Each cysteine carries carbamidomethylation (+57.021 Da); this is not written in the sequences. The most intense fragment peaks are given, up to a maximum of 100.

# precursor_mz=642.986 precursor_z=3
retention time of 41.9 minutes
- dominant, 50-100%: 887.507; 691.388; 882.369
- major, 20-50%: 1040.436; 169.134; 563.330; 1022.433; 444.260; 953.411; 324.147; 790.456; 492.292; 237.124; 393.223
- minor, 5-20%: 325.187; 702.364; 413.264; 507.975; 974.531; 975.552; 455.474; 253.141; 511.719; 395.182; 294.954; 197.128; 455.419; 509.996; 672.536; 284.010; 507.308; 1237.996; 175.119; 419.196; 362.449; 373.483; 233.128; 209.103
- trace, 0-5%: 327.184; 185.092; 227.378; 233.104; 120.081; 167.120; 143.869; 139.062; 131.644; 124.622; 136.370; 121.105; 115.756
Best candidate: WHALDSGDASPVQAVFAR
Certainty: 99%
Calculated mass: 1925.9384 Da; Explained intensity: 76%; Bond coverage: 11 of 17; Species: Homo sapiens; Residues the ladder does not order: W1-H2, L4-D8, F16-A17
Fragment assignments: y1 = 175.119 | y3 = 393.223 | y4 = 492.292 | y5 = 563.330 | y6 = 691.388 | y7 = 790.456 | y8 = 887.507 | y8^2 = 444.260 | y9 = 974.531 | b2 = 324.147 | b3 = 395.182 | b8 = 882.369 | b9 = 953.411 | b10 = 1040.436 | b10-H2O = 1022.433 | b10-H2O^2 = 511.719 | int. PV-CO = 169.134 | int. SP = 185.092 | int. PV = 197.128 | int. HA = 209.103 | int. PVQ = 325.187 | imm. F = 120.081

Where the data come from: Sample source (organism): Homo sapiens. Fragmented by HCD.